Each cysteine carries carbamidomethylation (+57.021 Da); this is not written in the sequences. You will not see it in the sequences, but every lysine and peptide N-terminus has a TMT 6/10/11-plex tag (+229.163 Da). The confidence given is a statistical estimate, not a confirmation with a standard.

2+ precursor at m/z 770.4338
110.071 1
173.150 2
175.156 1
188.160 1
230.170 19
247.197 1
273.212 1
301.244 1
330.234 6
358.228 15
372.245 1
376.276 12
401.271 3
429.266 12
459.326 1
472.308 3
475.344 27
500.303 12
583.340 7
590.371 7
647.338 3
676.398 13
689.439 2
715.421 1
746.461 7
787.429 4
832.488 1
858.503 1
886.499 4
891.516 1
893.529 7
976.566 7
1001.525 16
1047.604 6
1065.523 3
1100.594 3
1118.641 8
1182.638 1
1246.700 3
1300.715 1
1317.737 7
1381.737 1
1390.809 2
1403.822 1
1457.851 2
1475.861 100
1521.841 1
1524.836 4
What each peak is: [(376.28, "y1"), (475.34, "y2"), (590.37, "y3"), (689.44, "y4"), (746.46, "y5"), (893.53, "y6"), (1182.64, "y9"), (358.23, "b1"), (429.27, "b2"), (500.30, "b3"), (647.34, "b4"), (1065.52, "b8"), (976.57, "y7-CH4SO"), (1047.60, "y8-CH4SO"), (1118.64, "y9-CH4SO"), (583.34, "b4-CH4SO"), (787.43, "b6-CH4SO"), (886.50, "b7-CH4SO"), (1001.53, "b8-CH4SO"), (1100.59, "b9-CH4SO"), (330.23, "a1"), (401.27, "a2"), (472.31, "a3"), (230.17, "cleaved tag")]
Proposed peptide: QAAM(+15.99)FGVDVK 99%
Elemental formula: C63[13C]8H116N14[15N]2O19S | Calculated monoisotopic mass: 1538.8532 Da | Matched intensity: 56% | Neutral mass: 1538.853 Da | Residues whose order the peaks leave open: none

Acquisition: Species of origin: Staphylococcus aureus. Sample details: tmt mix: ticagrelor doses and temperatures (2D thermal proteome profiling). Proteins were subjected to digestion with trypsin. Source instrument: Q Exactive.